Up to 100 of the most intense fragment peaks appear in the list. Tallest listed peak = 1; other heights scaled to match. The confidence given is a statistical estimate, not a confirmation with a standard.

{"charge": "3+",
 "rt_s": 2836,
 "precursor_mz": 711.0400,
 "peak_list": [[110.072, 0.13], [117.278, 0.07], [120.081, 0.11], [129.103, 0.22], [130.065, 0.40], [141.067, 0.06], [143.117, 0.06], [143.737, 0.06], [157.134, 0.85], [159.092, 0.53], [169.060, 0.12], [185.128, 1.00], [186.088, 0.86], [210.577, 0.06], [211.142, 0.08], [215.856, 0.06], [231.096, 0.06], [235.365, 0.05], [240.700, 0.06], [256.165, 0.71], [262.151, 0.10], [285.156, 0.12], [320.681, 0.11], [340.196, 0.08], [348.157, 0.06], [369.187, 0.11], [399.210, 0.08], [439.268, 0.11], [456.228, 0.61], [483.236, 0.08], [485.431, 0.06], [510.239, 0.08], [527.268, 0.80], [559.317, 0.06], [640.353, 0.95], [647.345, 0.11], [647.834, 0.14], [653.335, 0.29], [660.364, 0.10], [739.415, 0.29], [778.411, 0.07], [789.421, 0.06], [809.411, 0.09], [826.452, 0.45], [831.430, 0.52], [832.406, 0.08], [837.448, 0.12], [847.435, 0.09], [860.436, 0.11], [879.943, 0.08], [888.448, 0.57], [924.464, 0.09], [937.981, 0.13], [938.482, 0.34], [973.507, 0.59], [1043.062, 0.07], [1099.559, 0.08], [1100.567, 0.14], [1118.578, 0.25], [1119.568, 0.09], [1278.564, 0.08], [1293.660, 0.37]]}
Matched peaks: 110.072 = Imm-H | 157.134 = a2 | 159.092 = Imm-W | 185.128 = b2 | 256.165 = b3 | 262.151 = y2 | 285.156 = AVN internal | 320.681 = y6²⁺ | 369.187 = PRD internal | 399.210 = y3 | 456.228 = y4 | 510.239 = y5-NH3 | 527.268 = y5 | 640.353 = y6 | 647.345 = y12²⁺ | 739.415 = y7 | 809.411 = y8-NH3 | 826.452 = y8 | 831.430 = y15²⁺ | 837.448 = b8 | 879.943 = y16-NH3²⁺ | 888.448 = y16²⁺ | 937.981 = y17²⁺ | 938.482 = y17²⁺ iso1 | 973.507 = y18²⁺ | 1099.559 = y10 | 1100.567 = b11-H2O | 1118.578 = b11 | 1293.660 = y12
Sequence: ALAVNPRDPPSWSVLAGHSR with an M+1 precursor
Chance of being right: 90%
Share of listed intensity explained: 72%

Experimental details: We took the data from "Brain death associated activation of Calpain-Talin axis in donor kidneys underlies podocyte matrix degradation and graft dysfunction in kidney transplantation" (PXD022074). The sample was taken from Homo sapiens. Experimental condition: run type: fraction series; material: kidney cortex biopsy, pooled; fraction: gel slice 04. Proteolysis was carried out with trypsin. MS instrument: Q Exactive HF.